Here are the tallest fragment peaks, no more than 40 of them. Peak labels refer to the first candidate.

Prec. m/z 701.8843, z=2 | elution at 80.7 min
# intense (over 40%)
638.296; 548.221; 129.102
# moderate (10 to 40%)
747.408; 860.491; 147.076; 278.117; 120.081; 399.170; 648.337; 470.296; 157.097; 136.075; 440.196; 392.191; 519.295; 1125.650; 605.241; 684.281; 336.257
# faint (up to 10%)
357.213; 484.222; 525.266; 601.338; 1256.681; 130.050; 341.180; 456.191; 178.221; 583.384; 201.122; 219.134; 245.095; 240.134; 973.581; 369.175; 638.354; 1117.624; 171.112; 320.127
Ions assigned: 147.08 -> y1 | 278.12 -> y2 | 519.30 -> y4 | 648.34 -> y5 | 747.41 -> y6 | 860.49 -> y7 | 973.58 -> y8 | 1117.62 -> y10 | 157.10 -> b2 | 1125.65 -> b11 | 1256.68 -> b12 | 130.05 -> y1-NH3 | 525.27 -> b6-H2O | 638.35 -> b7-H2O | 129.10 -> a2 | 357.21 -> int(VEK) | 470.30 -> int(IVEK)
What it could be:
* GVEGSLIVEKIMQ: high
Molecular formula: C61H107N15O20S
Calculated mass: 1401.7538 Da
Precursor error: +0.2 ppm
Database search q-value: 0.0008
Protein match: 60 kDa heat shock protein, mitochondrial (HSPD1, P10809)
Protein's organism: Homo sapiens
Neutral mass: 1401.754 Da
Stretches of unproven order: G1-V2, G4-S5, K10-I11

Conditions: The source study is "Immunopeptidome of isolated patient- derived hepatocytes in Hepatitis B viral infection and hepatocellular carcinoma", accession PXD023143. The material is from Homo sapiens. Recorded for this sample: extract: HLA-I bound peptides (immunoprecipitation). Proteolytic digestion was not part of the sample preparation. Fragment spectra were generated by HCD and measured on Orbitrap Fusion Lumos.